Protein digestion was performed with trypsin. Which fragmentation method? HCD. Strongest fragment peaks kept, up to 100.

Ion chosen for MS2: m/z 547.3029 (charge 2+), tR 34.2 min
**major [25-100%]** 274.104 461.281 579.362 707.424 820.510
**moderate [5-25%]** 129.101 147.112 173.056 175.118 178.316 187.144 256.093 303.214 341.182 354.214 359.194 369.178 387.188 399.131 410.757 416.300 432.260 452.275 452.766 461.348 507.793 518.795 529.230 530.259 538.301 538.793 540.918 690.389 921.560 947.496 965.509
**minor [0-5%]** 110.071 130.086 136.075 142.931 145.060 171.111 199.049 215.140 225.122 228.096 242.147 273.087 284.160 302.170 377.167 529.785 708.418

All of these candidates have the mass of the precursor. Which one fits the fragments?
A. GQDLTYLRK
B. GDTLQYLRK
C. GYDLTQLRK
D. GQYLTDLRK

B, peptide GDTLQYLRK. Count of matched b and y ions: 6 for A, 15 for B, 5 for C and 5 for D.

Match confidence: confident
Marked peaks: 147.11 (y1) | 303.21 (y2) | 416.30 (y3) | 579.36 (y4) | 707.42 (y5) | 354.21 (y5++) | 820.51 (y6) | 410.76 (y6++) | 921.56 (y7) | 461.28 (y7++) | 518.80 (y8++) | 173.06 (b2) | 274.10 (b3) | 387.19 (b4) | 947.50 (b8) | 129.10 (y1-H2O) | 130.09 (y1-NH3) | 690.39 (y5-NH3) | 452.28 (y7-H2O++) | 452.77 (y7-NH3++) | 256.09 (b3-H2O) | 369.18 (b4-H2O) | 145.06 (a2) | 359.19 (a4) | 538.30 (p-H2O++) | 538.79 (p-NH3++) | 187.14 (int(TL-CO)) | 215.14 (int(TL)) | 136.08 (imm. Y)